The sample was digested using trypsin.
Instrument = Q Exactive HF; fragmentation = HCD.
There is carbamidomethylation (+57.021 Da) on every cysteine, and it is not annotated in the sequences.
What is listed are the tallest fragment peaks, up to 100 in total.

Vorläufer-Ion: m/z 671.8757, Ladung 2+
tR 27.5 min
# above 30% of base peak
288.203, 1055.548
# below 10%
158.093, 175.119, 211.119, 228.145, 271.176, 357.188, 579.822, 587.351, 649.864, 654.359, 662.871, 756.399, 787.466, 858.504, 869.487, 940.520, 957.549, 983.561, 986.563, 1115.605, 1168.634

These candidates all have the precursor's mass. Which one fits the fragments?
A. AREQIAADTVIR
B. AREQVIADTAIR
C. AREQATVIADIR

Option C. The b and y ions that match come to 9 for A, 9 for B and 14 for C.

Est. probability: 0.99
Identified fragments: 158.09: y(1)-17 | 175.12: y(1) | 211.12: b(2)-17 | 228.15: b(2) | 271.18: y(2)-17 | 288.20: y(2) | 357.19: b(3) | 587.35: y(5) | 662.87: p-18^2 | 756.40: b(7) | 787.47: y(7) | 858.50: y(8) | 869.49: b(8) | 940.52: b(9) | 986.56: y(9) | 1055.55: b(10) | 1115.61: y(10) | 1168.63: b(11)